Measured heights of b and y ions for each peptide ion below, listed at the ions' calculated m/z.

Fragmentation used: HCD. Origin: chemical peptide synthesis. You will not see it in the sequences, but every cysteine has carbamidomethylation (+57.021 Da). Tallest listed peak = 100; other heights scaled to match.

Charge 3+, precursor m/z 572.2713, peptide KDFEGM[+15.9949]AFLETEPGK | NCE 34
147.113 9 y1
204.134 11 y2
244.129 3 b2
289.134 2 b5++
301.187 100 y3
362.652 15 b6++
391.198 3 b3
398.171 4 b7++
430.230 4 y4
520.240 3 b4
531.277 18 y5
577.262 20 b5
660.320 38 y6
724.297 20 b6
773.404 32 y7
795.334 37 b7
920.472 5 y8
942.403 13 b8
991.509 4 y9
1055.487 2 b9

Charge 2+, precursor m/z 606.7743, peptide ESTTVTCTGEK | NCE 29
147.113 13 y1
217.082 5 b2
333.177 17 y3
434.225 7 y4
498.737 4 y9++
542.253 5 y10++
594.255 29 y5
695.303 100 y6
794.371 56 y7
895.419 35 y8
996.467 26 y9

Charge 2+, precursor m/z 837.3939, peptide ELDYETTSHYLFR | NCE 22
175.119 28 y1
243.134 6 b2
322.187 22 y2
358.161 25 b3
435.271 22 y3
521.224 17 b4
598.335 35 y4
650.267 8 b5
658.817 96 y10++
716.331 100 y11++
735.394 33 y5
772.873 30 y12++
822.426 52 y6
923.473 55 y7
1024.521 79 y8
1076.453 9 b9
1153.564 43 y9
1239.516 10 b10
1316.627 15 y10
1352.600 8 b11
1431.654 19 y11

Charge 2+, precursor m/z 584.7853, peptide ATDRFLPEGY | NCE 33
173.092 2 b2
182.081 53 y1
239.103 47 y2
296.148 1 b5++
352.690 2 b6++
368.145 5 y3
401.216 8 b7++
444.220 14 b4
465.198 54 y4
465.738 1 b8++
494.248 2 b9++
549.267 1 y9++
578.282 2 y5
591.289 21 b5
704.373 100 b6
801.425 2 b7
881.452 1 y7
930.468 45 b8
987.489 24 b9
996.479 4 y8
1097.526 1 y9

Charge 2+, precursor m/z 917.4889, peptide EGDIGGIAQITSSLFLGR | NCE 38
175.119 24 y1
187.071 12 b2
232.140 18 y2
302.098 40 b3
345.224 13 y3
492.293 23 y4
529.225 10 b6
605.377 10 y5
642.309 8 b7
692.409 10 y6
713.346 8 b8
779.441 28 y7
880.489 67 y8
993.573 64 y9
1121.631 55 y10
1192.668 100 y11
1362.774 34 y13
1419.795 62 y14

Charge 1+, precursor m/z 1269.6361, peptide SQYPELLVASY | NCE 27
182.081 2 y1
216.098 26 b2
269.113 4 y2
379.161 36 b3
476.214 4 b4
605.257 21 b5
665.387 7 y6
718.341 80 b6
831.425 100 b7
891.482 49 y8
930.493 75 b8
1001.530 35 b9
1054.546 14 y9
1088.562 12 b10

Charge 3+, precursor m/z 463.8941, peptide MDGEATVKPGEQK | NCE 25
147.113 2 y1
247.075 9 b2
275.171 3 y2
279.648 2 y5++
304.096 1 b3
343.695 1 y6++
393.229 1 y7++
433.139 1 b4
443.753 3 y8++
461.235 1 y4
479.272 9 y9++
504.176 1 b5
543.793 2 y10++
558.288 13 y5
572.304 48 y11++
605.224 1 b6
629.817 100 y12++
686.383 5 y6
704.292 1 b7
785.452 3 y7
886.499 3 y8
957.536 2 y9

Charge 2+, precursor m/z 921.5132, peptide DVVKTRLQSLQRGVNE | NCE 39
148.060 42 y1
215.103 100 b2
262.103 24 y2
314.171 21 b3
699.415 30 b6
700.884 12 y12++
702.353 14 y6
712.920 28 b12++
790.965 23 b14++
812.499 20 b7
847.987 14 b15++
864.000 85 y15++
902.469 35 y8
940.557 14 b8
1030.528 24 y9
1143.612 46 y10

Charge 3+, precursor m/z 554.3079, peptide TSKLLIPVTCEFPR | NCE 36
175.119 21 y1
272.172 17 y2
317.182 3 b3
354.660 5 y5++
377.247 6 b7++
419.240 26 y3
430.266 13 b4
503.245 7 y8++
543.350 28 b5
548.283 29 y4
656.434 37 b6
708.313 46 y5
809.361 100 y6
908.429 22 y7
1005.482 22 y8

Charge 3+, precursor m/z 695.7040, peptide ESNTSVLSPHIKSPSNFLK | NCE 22
147.113 4 y1
217.082 11 b2
331.125 5 b3
432.173 13 b4
519.205 4 b5
585.835 3 y10++
634.362 23 y11++
677.878 48 y12++
731.357 4 b7
734.420 100 y13++
783.954 54 y14++
792.425 4 y7
827.470 87 y15++
877.994 33 y16++
935.015 18 y17++
978.531 4 y18++